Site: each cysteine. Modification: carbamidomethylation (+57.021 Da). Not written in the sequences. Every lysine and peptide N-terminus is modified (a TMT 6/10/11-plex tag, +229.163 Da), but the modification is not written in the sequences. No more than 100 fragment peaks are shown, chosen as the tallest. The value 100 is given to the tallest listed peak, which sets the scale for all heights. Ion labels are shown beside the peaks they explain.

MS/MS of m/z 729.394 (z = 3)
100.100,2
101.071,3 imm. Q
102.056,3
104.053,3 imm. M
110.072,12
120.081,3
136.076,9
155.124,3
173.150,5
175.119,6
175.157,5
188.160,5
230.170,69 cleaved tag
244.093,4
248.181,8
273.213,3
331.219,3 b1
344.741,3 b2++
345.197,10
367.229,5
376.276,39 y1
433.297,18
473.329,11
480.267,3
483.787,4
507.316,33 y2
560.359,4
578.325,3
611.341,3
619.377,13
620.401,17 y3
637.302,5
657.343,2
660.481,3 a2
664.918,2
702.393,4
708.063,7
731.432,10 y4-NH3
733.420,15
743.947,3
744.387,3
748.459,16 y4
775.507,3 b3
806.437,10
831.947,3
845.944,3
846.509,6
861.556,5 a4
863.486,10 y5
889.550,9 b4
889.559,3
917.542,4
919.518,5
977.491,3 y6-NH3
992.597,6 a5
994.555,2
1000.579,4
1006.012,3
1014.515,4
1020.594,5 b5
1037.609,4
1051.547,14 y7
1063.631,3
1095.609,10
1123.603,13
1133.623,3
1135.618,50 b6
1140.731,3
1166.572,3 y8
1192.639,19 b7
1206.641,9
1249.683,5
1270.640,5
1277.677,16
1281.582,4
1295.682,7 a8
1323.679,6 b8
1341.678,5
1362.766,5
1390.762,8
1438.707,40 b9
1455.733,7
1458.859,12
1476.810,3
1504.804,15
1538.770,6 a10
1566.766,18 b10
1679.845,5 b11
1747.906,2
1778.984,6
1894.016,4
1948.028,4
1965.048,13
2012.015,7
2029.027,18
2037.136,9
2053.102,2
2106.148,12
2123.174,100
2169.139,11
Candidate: TKSNMDGMDQLMK (confidence 99%)
Molecular formula: C83[13C]12H163N20[15N]3O28S3
Theoretical neutral mass: 2185.1514 Da
Share of listed intensity explained: 43%
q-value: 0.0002
From protein: Phosphopentomutase (deoB, P63925)
Position in protein: 256-268
Protein's organism: Staphylococcus aureus
Order not fixed by the main ion series: none

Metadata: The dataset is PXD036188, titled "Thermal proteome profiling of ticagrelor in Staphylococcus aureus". The sample was taken from Staphylococcus aureus. The sample: tmt mix: ticagrelor doses and temperatures (2D thermal proteome profiling). Digestion of the proteins employed trypsin. Note that the instrument was Q Exactive.